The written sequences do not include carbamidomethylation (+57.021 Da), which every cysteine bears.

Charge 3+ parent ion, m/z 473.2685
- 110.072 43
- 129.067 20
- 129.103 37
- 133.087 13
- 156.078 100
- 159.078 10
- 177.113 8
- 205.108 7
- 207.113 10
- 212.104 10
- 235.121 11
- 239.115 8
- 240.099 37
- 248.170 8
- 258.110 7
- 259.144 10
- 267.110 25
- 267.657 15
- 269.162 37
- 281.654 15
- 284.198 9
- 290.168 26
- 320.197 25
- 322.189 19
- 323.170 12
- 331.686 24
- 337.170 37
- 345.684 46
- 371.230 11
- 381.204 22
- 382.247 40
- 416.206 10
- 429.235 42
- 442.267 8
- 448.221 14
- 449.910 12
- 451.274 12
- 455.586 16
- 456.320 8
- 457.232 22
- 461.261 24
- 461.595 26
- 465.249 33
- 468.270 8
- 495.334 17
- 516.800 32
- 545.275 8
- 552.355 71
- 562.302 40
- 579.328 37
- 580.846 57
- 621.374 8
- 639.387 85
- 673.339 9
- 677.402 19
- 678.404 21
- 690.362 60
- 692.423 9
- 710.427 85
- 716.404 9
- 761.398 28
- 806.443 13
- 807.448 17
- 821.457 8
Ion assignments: 156.08 y1, 269.16 y2, 382.25 y3, 495.33 y4, 248.17 y4++, 552.36 y5, 639.39 y6, 320.20 y6++, 710.43 y7, 468.27 y9++, 516.80 y10++, 580.85 y11++, 258.11 b2, 621.37 y6-H2O, 821.46 y8-NH3, 240.10 b2-H2O, 465.25 b4-H2O, 562.30 b5-H2O, 281.65 b5-H2O++, 690.36 b6-H2O, 345.68 b6-H2O++, 761.40 b7-H2O, 381.20 b7-H2O++, 159.08 int. AS, 284.20 int. GLL, 371.23 int. SGLL, 110.07 immonium H
First choice: EQKPPQASGLLLH (0.99)
Modified residues: none
Mass error: +7.9 ppm
Explained intensity: 60%
Bonds covered: 10 of 12
Protein's organism: Homo sapiens
Neutral mass: 1416.784 Da
Order not fixed by the main ion series: E1-Q2, P5-Q6

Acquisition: Sample source (organism): Homo sapiens. Fragmentation used: HCD.